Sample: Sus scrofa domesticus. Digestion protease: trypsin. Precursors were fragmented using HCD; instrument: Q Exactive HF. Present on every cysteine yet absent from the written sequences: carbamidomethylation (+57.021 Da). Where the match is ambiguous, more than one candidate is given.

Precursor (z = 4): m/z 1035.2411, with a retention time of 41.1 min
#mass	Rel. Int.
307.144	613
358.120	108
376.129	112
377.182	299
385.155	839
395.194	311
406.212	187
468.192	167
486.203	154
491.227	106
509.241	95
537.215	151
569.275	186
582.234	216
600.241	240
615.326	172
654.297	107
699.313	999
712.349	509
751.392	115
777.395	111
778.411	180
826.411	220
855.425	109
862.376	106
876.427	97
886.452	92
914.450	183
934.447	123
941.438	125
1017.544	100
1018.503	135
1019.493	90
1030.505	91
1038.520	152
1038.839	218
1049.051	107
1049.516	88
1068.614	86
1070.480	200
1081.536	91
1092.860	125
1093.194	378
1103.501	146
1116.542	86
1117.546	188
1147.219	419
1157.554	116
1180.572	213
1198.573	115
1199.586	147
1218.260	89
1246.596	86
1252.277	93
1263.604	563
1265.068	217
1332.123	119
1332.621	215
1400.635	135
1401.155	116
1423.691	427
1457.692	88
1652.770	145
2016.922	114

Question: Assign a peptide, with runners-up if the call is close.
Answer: [Gln->pyro-Glu]-QLCTNVYYTVIHHPDGSGTFIVNDPQKEDSGLYVCK
Est. probability: 99%
Lower-ranked matches: n/a

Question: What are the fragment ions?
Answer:
y2: 307.14
internal-CTN-H2O: 358.12
internal-CTN: 376.13
internal-NVY: 377.18
b3: 385.16
y3: 406.21
b4-H2O: 468.19
b4: 486.20
y4: 569.28
b5-H2O: 582.23
b5: 600.24
b6: 699.31
y12++: 712.35
y7: 826.41
b14++: 855.43
b7: 862.38
y15++: 876.43
y8: 941.44
y28+++: 1038.52
y9: 1070.48
y29+++: 1092.86
y29+++ 13C: 1093.19
y30+++: 1147.22
y21++: 1157.55
y10-H2O: 1180.57
y10: 1198.57
y10 13C: 1199.59
y32+++: 1218.26
y23++: 1263.60
y24++: 1332.12
y24++ 13C: 1332.62
y25++: 1400.64
y12: 1423.69
b12-H2O: 1457.69
y14: 1652.77

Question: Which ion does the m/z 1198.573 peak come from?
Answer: That's y10 at m/z 1198.573, in other words the last 10 residues (KEDSGLYVCK), charge 1+.

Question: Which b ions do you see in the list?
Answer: b3, b4, b5, b6, b7 and b14.

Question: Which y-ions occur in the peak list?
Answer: y2, y3, y4, y7, y8, y9, y10, y12, y14, y15, y21, y23, y24, y25, y28, y29, y30 and y32.

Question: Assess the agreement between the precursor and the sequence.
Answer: The m/z should be 1035.2385 in theory, so the error is +2.5 ppm.